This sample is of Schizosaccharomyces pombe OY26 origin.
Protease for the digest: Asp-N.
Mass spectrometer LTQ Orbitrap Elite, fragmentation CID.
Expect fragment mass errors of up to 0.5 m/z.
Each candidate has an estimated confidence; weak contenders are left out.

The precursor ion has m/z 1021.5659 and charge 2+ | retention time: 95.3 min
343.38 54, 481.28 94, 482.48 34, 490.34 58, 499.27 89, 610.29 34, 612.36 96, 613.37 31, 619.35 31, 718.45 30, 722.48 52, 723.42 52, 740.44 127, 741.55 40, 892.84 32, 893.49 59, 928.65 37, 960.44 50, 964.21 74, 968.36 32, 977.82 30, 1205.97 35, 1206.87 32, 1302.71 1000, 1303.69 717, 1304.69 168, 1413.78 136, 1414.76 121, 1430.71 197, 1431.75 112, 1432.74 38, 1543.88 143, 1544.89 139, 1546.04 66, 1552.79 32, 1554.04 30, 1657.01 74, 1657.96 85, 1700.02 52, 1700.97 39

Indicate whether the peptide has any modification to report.
No, nothing to report.

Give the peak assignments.
y3 343.38
y4 490.34
y5 619.35
y6 718.45
y12 1302.71
y13 1430.71
y14 1543.88
y15 1657.01
y16^2 893.49
y18^2 964.21
b5 499.27
b6 612.36
b7 740.44
b15 1552.79
b16 1700.02
y13-NH3 1413.78
b5-H2O 481.28
b7-H2O 722.48
b7-NH3 723.42
b5-H2O M+1 482.48
b6 M+1 613.37
b7 M+1 741.55
y12 M+1 1303.69
y13-NH3 M+1 1414.76
y13 M+1 1431.75
y14 M+1 1544.89
y15 M+1 1657.96
b16 M+1 1700.97

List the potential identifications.
1) DAAKLLQPTSAEVVEFPVK (prob. 99%)